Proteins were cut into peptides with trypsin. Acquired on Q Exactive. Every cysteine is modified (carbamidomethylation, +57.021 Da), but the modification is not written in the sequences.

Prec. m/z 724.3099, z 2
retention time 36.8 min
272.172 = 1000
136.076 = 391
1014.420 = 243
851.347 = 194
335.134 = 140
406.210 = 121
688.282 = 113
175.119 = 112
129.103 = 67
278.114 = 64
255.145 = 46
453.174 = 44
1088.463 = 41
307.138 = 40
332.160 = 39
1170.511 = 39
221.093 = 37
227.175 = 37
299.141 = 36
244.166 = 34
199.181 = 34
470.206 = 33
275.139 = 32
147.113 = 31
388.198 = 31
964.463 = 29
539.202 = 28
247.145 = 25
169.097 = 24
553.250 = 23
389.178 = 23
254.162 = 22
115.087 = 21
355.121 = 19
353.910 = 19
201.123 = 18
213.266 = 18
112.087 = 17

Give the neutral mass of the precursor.
Evaluating 2 × (m/z − 1.00728) gives 1446.605 Da.

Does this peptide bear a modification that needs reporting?
No, none to report.

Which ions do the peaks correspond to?
272.172 (y2); 136.076 (Y immonium); 1014.420 (y8); 851.347 (y7); 335.134 (b4); 688.282 (y6); 175.119 (y1); 278.114 (b3); 255.145 (y2-NH3); 307.138 (a4); 1170.511 (y10); 221.093 (internal-GY); 254.162 (y2-H2O); 112.087 (R-NH3 immonium)

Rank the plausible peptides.
1. GGYGVYYGDEDPR, probability 99%

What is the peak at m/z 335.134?
That's b4 at m/z 335.134, in other words the first 4 residues (GGYG), charge 1+.

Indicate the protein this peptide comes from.
Ribonuclease H (CAALFM_C602880WA, A0A1D8PQ03), residues 73 to 85.

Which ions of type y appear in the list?
y1, y2, y6, y7, y8 and y10.

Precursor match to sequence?
The m/z calculates to 724.3099, so the error is +0.1 ppm.